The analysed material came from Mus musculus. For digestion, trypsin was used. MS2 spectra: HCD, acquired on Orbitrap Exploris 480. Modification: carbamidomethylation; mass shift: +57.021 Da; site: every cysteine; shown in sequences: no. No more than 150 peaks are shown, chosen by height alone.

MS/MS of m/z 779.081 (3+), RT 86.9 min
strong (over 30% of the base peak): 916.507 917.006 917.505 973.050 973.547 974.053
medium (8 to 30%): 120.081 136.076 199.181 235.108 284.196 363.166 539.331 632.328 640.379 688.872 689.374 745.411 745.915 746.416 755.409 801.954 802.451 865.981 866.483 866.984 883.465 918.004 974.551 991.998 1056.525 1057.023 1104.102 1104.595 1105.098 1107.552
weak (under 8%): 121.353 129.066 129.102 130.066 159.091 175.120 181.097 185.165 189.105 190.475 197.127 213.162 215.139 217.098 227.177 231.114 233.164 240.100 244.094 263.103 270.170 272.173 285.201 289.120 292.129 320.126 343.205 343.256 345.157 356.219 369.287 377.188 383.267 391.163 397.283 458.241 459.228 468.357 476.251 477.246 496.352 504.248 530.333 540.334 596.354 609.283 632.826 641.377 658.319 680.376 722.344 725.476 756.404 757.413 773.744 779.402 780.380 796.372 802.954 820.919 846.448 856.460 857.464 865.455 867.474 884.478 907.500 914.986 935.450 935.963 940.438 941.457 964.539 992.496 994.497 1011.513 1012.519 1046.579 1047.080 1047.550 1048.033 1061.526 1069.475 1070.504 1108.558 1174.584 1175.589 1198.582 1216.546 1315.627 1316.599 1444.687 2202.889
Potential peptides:
1. GAN[+0.9840]FITQILLRPGASDLTGSFR [90%]
Mods: deamidation on N3 | Formula: C104H167N29O32 | Monoisotopic mass: 2334.2332 Da | Intensity explained: 69% | Cleavages seen: 13 of 21 | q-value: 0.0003 | Protein match: Dolichol-phosphate mannosyltransferase subunit 1 (Dpm1, O70152) | Organism: Mus musculus | Neutral mass: 2334.221 Da | Residues the ladder does not order: G1-A2, P12-G13, A14-D16, L17-F21
Annotation:
120.081  imm. F
129.066  b(2)
175.120  y(1)
197.127  internal IT-H2O
199.181  internal IL-CO
215.139  internal IT
217.098  internal SF-H2O
227.177  internal IL
235.108  internal SF
244.094  b(3)
263.103  internal N[+0.9840]F
292.129  internal GSF
363.166  a(4)
391.163  b(4)
476.251  a(5)
477.246  y(9)++
504.248  b(5)
632.328  y(12)++
632.826  y(12)++ iso1
680.376  y(6)
688.872  y(13)++
689.374  y(13)++ iso1
745.411  y(14)++
745.915  y(14)++ iso1
746.416  y(14)++ iso2
801.954  y(15)++
802.451  y(15)++ iso1
802.954  y(15)++ iso2
846.448  b(8)
857.464  y(16)-NH3++
865.981  y(16)++
866.483  y(16)++ iso1
866.984  y(16)++ iso2
907.500  y(17)-H2O++
916.507  y(17)++
917.006  y(17)++ iso1
917.505  y(17)++ iso2
918.004  y(17)++ iso3
964.539  y(18)-NH3++
973.050  y(18)++
973.547  y(18)++ iso1
974.053  y(18)++ iso2
974.551  y(18)++ iso3
1046.579  y(19)++
1047.080  y(19)++ iso1
1104.102  y(20)++
1104.595  y(20)++ iso1
1105.098  y(20)++ iso2
1107.552  y(11)
1108.558  y(11) iso1